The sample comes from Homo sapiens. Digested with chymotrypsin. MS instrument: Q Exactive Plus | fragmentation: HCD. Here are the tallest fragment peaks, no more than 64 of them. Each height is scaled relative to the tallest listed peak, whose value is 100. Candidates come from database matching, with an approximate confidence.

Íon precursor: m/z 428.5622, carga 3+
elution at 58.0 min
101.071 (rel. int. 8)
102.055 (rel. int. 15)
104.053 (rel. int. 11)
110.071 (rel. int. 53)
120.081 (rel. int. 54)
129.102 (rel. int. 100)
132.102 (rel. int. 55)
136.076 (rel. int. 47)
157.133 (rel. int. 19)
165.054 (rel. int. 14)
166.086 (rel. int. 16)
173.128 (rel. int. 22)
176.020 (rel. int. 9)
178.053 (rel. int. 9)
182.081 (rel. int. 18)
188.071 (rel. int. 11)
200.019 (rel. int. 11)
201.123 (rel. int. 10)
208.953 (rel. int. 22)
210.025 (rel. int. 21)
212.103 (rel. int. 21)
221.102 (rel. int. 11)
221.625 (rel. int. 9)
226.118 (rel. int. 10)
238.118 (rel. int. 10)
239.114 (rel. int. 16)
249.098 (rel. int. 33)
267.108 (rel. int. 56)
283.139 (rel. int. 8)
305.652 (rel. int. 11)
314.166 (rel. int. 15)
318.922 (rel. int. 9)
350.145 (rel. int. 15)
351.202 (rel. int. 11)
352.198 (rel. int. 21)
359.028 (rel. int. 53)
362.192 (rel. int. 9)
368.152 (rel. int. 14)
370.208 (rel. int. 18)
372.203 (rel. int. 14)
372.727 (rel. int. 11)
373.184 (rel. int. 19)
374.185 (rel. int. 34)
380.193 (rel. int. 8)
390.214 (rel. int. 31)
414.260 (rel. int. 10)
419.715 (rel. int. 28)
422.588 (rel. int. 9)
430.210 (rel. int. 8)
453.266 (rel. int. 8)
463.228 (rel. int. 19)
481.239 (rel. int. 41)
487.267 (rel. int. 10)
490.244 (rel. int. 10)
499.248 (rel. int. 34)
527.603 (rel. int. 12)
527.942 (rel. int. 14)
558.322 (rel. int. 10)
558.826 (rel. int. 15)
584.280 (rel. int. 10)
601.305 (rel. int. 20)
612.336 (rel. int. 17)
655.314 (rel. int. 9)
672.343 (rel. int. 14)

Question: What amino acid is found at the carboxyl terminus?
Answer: L/I (leucine or isoleucine).

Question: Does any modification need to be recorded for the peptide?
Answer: Modifications to report: none.

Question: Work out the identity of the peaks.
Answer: imm(E) = 102.06; imm(H) = 110.07; imm(F) = 120.08; y1 = 132.10; b2-NH3 = 226.12; int(PNA) = 283.14; y3-H2O = 352.20; y3 = 370.21; b3-H2O = 372.20; b3-NH3 = 373.18; int(IEH) = 380.19; b3 = 390.21; int(FPNA) = 430.21; y4-H2O = 481.24; b4 = 487.27; y4 = 499.25; b5-NH3 = 584.28; b5 = 601.31; y5 = 612.34; b6-NH3 = 655.31; b6 = 672.34

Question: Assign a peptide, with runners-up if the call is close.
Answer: {"KNFPNAIEHTL": "very high, 99%"}